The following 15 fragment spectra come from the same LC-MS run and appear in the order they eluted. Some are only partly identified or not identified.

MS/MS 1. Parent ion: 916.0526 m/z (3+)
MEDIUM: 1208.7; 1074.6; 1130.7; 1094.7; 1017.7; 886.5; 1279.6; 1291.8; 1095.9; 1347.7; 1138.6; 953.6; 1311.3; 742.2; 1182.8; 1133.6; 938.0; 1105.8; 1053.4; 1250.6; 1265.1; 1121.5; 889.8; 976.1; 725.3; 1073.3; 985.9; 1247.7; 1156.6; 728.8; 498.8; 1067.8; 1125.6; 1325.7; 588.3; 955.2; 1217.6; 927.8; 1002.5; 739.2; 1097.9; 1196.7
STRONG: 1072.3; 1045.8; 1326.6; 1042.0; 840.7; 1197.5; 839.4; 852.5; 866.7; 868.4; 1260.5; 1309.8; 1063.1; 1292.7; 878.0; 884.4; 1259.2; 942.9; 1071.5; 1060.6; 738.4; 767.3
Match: KTTC(cam)NPC(cam)PLGYKEEN(deam)NTGEC(cam)C(cam)GR (55%); KTTC(cam)NPC(cam)PLGYKEENN(deam)TGEC(cam)C(cam)GR (25%)
These differ only in where the modification sits.
Assigned peaks (top candidate):
- 588.3: b5-NH3
- 738.4: y6
- 739.2: y6 13C
- 839.4: y7
- 942.9: y16++
- 953.6: y8
- 1071.5: y18++
- 1197.5: y10
- 1208.7: y20++
- 1259.2: y21++
- 1292.7: b11
- 1309.8: y22++
- 1326.6: y11

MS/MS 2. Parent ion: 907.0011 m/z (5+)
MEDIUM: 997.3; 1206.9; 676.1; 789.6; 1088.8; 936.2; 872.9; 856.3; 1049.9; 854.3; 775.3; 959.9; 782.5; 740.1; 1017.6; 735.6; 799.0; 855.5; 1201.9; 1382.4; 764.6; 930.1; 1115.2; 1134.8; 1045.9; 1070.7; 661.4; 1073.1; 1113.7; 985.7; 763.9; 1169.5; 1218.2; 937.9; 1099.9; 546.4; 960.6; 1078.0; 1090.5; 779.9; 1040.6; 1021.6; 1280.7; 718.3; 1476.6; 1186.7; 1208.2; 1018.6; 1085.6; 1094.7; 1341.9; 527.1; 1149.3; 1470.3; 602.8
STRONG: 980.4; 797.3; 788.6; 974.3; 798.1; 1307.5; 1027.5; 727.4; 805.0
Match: HSQGLRDQGNQEQDPNISNGEEEEEKEPGEVGTHNDNQER selected as M+1 (50%); HSQGLRDQGNQEQDPNISN(deam)GEEEEEKEPGEVGTHNDNQER (20%)
Assigned peaks (top candidate):
- 546.4: y4
- 661.4: y5
- 740.1: b13++
- 775.3: y6
- 797.3: b14++
- 805.0: y21+++
- 1088.8: b20++
- 1113.7: y19++
- 1169.5: y10
- 1206.9: y21++ or b33+++
- 1307.5: y23++

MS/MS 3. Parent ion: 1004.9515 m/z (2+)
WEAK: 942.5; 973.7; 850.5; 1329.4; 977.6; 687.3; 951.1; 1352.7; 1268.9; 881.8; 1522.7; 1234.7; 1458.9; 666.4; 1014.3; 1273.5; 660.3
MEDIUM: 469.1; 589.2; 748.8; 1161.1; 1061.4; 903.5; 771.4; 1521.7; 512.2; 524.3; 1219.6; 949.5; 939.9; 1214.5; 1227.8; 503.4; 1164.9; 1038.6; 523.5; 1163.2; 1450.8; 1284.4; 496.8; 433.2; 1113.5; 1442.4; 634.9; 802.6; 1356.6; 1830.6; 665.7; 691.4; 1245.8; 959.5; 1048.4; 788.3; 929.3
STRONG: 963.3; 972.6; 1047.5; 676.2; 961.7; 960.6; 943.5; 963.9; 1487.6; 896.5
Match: EGGKDAC(cam)AGDSGGPM(ox)VTLNR selected as M+1 (90%)
Protein's organism: Homo sapiens
Assigned peaks:
- 503.4: y4
- 524.3: y10++
- 771.4: b8-H2O
- 903.5: y8
- 942.5: y9-H2O
- 943.5: y9-NH3 or b10-H2O
- 960.6: y9
- 1047.5: y10
- 1219.6: y12
- 1273.5: y13-NH3
- 1450.8: y14
- 1487.6: b16-H2O
- 1521.7: y15
- 1522.7: y15 13C

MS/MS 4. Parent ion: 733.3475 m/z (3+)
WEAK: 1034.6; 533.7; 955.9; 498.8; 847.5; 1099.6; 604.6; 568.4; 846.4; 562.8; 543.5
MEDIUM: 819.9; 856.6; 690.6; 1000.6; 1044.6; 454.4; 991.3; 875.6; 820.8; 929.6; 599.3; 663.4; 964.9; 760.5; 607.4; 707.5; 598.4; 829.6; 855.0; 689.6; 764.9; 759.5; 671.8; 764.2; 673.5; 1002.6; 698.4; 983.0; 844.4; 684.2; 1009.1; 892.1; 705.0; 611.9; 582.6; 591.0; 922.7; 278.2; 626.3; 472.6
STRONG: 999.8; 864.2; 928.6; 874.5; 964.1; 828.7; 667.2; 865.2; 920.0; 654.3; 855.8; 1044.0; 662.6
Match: LSAAEAQNHC(cam)NQN(deam)GGNLATVK (85%); LSAAEAQNHC(cam)NQNGGN(deam)LATVK (15%)
These differ only in where the modification sits.
Error: +1.1 ppm; Protein's organism: Homo sapiens
Assigned peaks (top candidate):
- 662.6: b12++
- 707.5: y13++
- 759.5: y8
- 828.7: y15++
- 864.2: y16++
- 874.5: y9
- 875.6: y9 13C
- 928.6: y17++
- 964.1: y18++
- 999.8: y19++
- 1002.6: y10

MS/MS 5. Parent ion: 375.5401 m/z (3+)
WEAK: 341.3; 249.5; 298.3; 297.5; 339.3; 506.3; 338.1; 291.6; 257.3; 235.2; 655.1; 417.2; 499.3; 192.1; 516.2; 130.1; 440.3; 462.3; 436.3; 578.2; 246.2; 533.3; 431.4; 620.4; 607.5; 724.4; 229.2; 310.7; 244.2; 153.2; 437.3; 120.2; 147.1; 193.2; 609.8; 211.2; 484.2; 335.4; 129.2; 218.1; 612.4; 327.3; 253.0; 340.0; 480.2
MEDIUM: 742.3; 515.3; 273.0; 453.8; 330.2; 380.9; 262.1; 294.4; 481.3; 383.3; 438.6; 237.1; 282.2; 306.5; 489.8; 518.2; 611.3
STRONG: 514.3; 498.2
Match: (fo)-LRSEIDHVK (75%); LRS(fo)EIDHVK (10%)
These differ only in where the modification sits.
Assigned peaks (top candidate):
- 147.1: y1
- 246.2: y2
- 298.3: b2
- 306.5: y5++
- 383.3: y3
- 440.3: b7++
- 489.8: b8++
- 498.2: y4
- 499.3: y4 13C
- 514.3: b4
- 515.3: b4 13C
- 611.3: y5
- 612.4: y5 13C
- 742.3: b6

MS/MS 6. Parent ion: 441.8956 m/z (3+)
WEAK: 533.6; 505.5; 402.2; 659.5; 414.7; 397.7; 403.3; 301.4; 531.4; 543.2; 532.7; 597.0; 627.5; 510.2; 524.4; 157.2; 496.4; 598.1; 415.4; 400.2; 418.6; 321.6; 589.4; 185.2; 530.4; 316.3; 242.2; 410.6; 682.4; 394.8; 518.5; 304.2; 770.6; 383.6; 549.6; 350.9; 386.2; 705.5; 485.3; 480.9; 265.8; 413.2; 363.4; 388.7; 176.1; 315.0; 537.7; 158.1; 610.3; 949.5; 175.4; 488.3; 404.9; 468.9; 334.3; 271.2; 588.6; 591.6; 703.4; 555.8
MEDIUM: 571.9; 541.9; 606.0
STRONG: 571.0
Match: IKFEM(ox)EQNLR (85%)
Error: -0.2 ppm
Assigned peaks:
- 157.2: y1-H2O
- 242.2: b2
- 397.7: b6++
- 402.2: y3
- 530.4: y4
- 533.6: y8-NH3++
- 541.9: y8++
- 606.0: y9++
- 659.5: y5

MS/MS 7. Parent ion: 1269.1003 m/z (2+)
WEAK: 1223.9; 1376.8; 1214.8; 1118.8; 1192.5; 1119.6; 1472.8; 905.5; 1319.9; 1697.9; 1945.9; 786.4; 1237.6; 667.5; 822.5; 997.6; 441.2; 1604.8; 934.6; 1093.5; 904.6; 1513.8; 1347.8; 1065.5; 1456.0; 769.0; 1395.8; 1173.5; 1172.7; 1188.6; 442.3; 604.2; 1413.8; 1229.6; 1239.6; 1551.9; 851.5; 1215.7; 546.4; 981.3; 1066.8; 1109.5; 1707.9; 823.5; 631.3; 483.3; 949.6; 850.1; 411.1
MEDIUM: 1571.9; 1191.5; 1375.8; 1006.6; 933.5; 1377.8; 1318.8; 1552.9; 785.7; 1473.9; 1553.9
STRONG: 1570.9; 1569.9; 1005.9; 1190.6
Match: C(pyrocam)SAPEPSQKPPGKPC(cam)PGLAYEQR (70%)
Assigned peaks:
- 785.7: y14++
- 822.5: b8-H2O
- 933.5: y8
- 934.6: y8 13C
- 1005.9: y18++
- 1065.5: b10
- 1093.5: y9
- 1118.8: y20++
- 1172.7: y10-H2O
- 1190.6: y10
- 1191.5: y10 13C
- 1318.8: y11
- 1319.9: y11 13C
- 1347.8: b13
- 1375.8: y12
- 1376.8: y12 13C
- 1472.8: y13
- 1551.9: y14-H2O
- 1552.9: y14-NH3
- 1553.9: y14-NH3 13C
- 1569.9: y14
- 1570.9: y14 13C
- 1604.8: b15
- 1697.9: y15

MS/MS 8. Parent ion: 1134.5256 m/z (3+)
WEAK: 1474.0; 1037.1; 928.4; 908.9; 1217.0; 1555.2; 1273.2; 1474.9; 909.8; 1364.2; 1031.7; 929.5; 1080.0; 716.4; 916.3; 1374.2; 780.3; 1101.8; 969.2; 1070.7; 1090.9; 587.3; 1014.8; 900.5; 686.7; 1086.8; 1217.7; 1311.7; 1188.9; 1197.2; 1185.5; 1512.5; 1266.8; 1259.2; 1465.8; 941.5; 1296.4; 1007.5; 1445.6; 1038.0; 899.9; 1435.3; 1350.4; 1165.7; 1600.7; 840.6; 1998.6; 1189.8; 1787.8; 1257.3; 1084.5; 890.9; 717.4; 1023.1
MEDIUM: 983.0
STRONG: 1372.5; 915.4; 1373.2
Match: VSDNESSSNYTYKIHVAGETDSSNLNVSEPR selected as M+2 (35%)
Assigned peaks:
- 587.3: y5
- 900.5: b25+++
- 928.4: y8
- 929.5: y8 13C

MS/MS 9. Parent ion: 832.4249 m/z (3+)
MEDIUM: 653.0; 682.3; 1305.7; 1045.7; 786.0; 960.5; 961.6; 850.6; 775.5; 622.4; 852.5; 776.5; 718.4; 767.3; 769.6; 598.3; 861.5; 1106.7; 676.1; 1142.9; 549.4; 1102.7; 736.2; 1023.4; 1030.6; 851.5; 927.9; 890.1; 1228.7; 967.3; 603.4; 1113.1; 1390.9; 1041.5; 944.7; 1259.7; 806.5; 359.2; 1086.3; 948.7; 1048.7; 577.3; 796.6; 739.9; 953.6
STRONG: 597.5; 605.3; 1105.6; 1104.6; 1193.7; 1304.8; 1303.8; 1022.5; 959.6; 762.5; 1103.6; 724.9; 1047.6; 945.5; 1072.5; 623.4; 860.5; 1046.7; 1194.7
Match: no peptide assigned

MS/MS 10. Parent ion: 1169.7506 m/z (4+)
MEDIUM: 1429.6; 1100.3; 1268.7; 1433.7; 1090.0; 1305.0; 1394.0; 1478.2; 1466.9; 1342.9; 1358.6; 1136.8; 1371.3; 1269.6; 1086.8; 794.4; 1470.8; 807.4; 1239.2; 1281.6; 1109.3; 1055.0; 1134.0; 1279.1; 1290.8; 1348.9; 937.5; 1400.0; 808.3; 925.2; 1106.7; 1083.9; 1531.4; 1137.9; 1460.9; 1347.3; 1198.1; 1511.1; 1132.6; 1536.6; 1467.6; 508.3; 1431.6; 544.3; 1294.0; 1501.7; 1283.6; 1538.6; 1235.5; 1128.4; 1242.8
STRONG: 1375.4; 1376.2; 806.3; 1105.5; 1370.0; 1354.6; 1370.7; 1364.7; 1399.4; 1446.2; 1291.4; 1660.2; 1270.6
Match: MFTTAPDQVDKEDEDFQESNKM(ox)HSMNGFMYGNQPGLTMC(cam)K selected as M+1 (85%)
Protein's organism: Homo sapiens
Assigned peaks:
- 806.3: y7
- 807.4: y7 13C
- 1105.5: y10
- 1106.7: y10 13C
- 1268.7: y11
- 1269.6: y11 13C
- 1290.8: b33+++
- 1370.7: b23++
- 1375.4: y35+++
- 1399.4: y12
- 1470.8: b25-H2O++
- 1536.6: b26++

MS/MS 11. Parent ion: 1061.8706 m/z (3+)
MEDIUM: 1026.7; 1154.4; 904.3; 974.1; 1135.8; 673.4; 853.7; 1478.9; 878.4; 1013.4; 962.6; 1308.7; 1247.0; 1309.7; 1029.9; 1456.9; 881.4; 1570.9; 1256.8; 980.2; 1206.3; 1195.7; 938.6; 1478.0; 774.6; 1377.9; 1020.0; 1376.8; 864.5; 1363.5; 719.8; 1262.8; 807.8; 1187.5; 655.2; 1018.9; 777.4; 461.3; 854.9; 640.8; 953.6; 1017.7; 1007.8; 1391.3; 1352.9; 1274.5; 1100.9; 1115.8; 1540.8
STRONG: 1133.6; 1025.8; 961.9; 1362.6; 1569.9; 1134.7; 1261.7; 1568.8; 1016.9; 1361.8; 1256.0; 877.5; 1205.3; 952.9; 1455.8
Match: RMPITYDNGFLFIHTDKPVYTPDQSVK selected as M+1 (70%); RMPITYDN(deam)GFLFIHTDKPVYTPDQSVK (15%)
Protein's organism: Homo sapiens
Assigned peaks (top candidate):
- 461.3: y4
- 673.4: y6
- 774.6: y7
- 807.8: y14++ or y21+++
- 853.7: b14++
- 864.5: y15++
- 877.5: b7
- 878.4: b7 13C
- 904.3: b15++
- 961.9: b16++
- 1025.8: b17++
- 1133.6: y10
- 1134.7: y10 13C
- 1195.7: b10
- 1205.3: b20++
- 1256.0: b21++
- 1261.7: y11
- 1262.8: y11 13C
- 1308.7: b11
- 1309.7: b11 13C
- 1352.9: b23-H2O++
- 1361.8: b23++
- 1376.8: y12
- 1377.9: y12 13C
- 1455.8: b12
- 1456.9: b12 13C
- 1568.8: b13
- 1569.9: b13 13C

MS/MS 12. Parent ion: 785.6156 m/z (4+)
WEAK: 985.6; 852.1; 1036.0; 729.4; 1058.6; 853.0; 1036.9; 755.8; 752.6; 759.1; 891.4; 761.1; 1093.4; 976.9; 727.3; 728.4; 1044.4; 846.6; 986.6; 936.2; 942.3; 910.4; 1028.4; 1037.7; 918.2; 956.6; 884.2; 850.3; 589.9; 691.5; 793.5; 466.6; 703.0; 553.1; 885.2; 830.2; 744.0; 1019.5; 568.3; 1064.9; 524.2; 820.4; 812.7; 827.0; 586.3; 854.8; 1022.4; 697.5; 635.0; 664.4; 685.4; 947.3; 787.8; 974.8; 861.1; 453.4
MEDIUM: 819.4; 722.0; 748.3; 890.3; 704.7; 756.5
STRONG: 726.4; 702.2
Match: C(triox)SPHLVLSALTSDNHGATYAFSGTHYWR (80%)
Assigned peaks:
- 524.2: y3
- 568.3: b5-H2O
- 744.0: b14++
- 819.4: y6
- 820.4: y6 13C
- 956.6: b9
- 985.6: y17++

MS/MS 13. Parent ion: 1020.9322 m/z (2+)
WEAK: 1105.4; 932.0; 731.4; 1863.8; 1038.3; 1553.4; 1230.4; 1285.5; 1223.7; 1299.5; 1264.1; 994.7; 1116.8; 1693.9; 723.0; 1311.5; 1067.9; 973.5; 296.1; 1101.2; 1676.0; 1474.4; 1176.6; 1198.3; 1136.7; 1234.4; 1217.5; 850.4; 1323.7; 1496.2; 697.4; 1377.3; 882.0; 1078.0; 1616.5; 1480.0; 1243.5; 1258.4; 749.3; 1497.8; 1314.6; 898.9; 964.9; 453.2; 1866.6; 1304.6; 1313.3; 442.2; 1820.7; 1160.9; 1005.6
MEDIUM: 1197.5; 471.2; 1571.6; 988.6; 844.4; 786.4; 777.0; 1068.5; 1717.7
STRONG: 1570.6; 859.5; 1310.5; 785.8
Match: C(cam)YFPYLENGYN(-nh3)QNYGR (10%); C(cam)YFPYLENGYNQN(-nh3)YGR (10%); C(cam)YFPYLEN(-nh3)GYNQNYGR (10%)
These differ only in where the modification sits.
Assigned peaks (top candidate):
- 296.1: a2
- 453.2: b3-H2O
- 471.2: b3
- 731.4: b5
- 777.0: y13-H2O++
- 785.8: y13++
- 844.4: b6
- 859.5: y14++
- 932.0: y15-H2O++
- 973.5: b7
- 1068.5: y9
- 1197.5: y10
- 1310.5: y11
- 1311.5: y11 13C
- 1570.6: y13
- 1571.6: y13 13C
- 1717.7: y14
- 1863.8: y15-NH3
- 1866.6: b15

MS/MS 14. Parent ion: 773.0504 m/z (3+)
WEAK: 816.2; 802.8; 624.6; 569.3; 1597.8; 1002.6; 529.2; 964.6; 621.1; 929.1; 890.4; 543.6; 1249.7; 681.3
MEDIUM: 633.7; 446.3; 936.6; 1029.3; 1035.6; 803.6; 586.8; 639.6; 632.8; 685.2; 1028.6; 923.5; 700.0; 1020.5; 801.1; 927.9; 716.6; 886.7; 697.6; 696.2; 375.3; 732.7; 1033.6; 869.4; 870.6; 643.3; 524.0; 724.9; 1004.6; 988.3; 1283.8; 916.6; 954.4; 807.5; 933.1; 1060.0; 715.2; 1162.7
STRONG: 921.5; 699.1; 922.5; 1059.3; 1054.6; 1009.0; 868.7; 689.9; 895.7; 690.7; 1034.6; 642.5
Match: SITC(cam)IHGVWTQLPQC(triox)VAIDK (90%)
Error: +2.2 ppm; Protein's organism: Homo sapiens
Assigned peaks:
- 375.3: y3
- 446.3: y4
- 569.3: b10-H2O++
- 642.5: b11++
- 689.9: b12-H2O++
- 699.1: b12++
- 716.6: y12-H2O++
- 803.6: y14++
- 807.5: y7-NH3
- 921.5: y8
- 922.5: y8 13C
- 936.6: b16++
- 1028.6: b18++
- 1034.6: y9
- 1035.6: y9 13C
- 1054.6: b9
- 1059.3: y18++
- 1162.7: y10
- 1283.8: b11

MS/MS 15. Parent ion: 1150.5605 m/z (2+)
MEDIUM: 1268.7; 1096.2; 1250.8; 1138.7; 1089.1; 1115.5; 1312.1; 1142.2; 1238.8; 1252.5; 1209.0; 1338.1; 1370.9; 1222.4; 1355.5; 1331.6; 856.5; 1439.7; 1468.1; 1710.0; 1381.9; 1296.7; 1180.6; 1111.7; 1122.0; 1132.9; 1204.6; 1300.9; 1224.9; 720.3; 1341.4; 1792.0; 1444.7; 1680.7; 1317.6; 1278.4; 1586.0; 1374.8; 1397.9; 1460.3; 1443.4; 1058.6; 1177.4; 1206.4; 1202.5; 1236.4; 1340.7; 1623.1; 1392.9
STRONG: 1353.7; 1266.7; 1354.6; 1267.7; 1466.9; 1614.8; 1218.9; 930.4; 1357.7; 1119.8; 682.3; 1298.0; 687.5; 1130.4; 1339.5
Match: NDNDN(deam)IFLSPLSISTAFAMTK (25%); NDN(deam)DNIFLSPLSISTAFAMTK (20%); N(deam)DNDNIFLSPLSISTAFAMTK (10%)
These differ only in where the modification sits.
Assigned peaks (top candidate):
- 687.5: b6
- 856.5: y8
- 930.4: b8-NH3
- 1266.7: y12
- 1267.7: y12 13C
- 1331.6: b12
- 1353.7: y13
- 1354.6: y13 13C
- 1444.7: b13
- 1466.9: y14
- 1468.1: y14 13C
- 1614.8: b15-H2O
- 1710.0: y16-NH3

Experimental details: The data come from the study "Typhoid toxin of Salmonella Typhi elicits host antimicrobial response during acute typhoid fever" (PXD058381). The biological source of the sample is Homo sapiens. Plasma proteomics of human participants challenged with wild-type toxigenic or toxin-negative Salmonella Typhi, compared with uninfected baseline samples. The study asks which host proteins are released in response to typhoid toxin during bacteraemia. Plasma immunodepleted of 14 abundant proteins (MARS-14), acetone precipitated, S-Trap trypsin digestion; nanoLC (125 min gradient, C18) on Orbitrap Elite, label-free quantification with MaxQuant. Sample details: material: blood plasma, immunodepleted of 14 abundant proteins. The digesting enzyme was trypsin. How were the spectra acquired? On LTQ Orbitrap Elite, using CID. Fragment tolerance: 0.5 m/z.